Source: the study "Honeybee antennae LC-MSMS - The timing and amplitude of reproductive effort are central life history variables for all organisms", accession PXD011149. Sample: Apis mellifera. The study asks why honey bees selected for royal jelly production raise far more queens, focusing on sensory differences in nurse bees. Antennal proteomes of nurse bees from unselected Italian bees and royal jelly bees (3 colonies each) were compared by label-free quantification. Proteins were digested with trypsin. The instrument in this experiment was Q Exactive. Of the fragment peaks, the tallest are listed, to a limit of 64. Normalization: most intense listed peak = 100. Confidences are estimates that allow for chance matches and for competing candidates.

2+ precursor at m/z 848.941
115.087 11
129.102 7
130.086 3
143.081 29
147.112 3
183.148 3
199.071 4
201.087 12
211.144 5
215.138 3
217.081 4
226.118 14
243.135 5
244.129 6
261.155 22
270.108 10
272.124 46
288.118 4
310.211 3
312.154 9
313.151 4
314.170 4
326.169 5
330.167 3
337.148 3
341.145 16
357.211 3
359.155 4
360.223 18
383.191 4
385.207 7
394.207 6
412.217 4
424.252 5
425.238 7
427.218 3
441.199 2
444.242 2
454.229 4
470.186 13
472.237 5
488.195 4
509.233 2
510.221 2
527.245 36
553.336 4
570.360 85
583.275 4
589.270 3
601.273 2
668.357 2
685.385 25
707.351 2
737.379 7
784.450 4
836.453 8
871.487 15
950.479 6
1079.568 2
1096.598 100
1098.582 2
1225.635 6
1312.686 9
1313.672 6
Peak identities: 147.112 is y1 +K, 261.155 is y2 +N, 360.223 is y3 +V, 570.360 is y5 +PI, 685.385 is y6 +D, 784.450 is y7 +V, 871.487 is y8 +S, 1096.598 is y10 +PQ, 1225.635 is y11 +E, 143.081 is b2 +AA, 272.124 is b3 +E, 385.207 is b4 +L, 472.237 is b5 +S, 129.102 is y1-H2O, 130.086 is y1-NH3, 553.336 is y5-NH3, 668.357 is y6-NH3, 1079.568 is y10-NH3, 454.229 is b5-H2O, 583.275 is b6-H2O, 115.087 is a2, 244.129 is a3, 357.211 is a4, 444.242 is a5, 183.148 is int PI-CO, 199.071 is int SE-H2O, 201.087 is int AE, 211.144 is int PI, 215.138 is int EL-CO, 217.081 is int SE, 226.118 is int PQ, 243.135 is int EL, 310.211 is int PIV, 312.154 is int VDP, 313.151 is int PQS, 314.170 is int AEL, 326.169 is int DPI, 330.167 is int ELS, 412.217 is int PQSV, 424.252 is int PIVN, 425.238 is int VDPI, 427.218 is int LSEP, 527.245 is int PQSVD
Top hit: AAELSEPQSVDPIVNK (0.99)
Mods: none
Molecular formula: C73H121N19O27
Calculated mass: 1695.8679 Da
Matched intensity: 83%
Cleavages seen: 12 of 15
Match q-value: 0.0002
Protein match: Inorganic pyrophosphatase (100578006, A0A7M7G919)
Position in protein: 310-325
Taxon: Apis mellifera
Residues whose order the peaks leave open: P7-Q8, P12-I13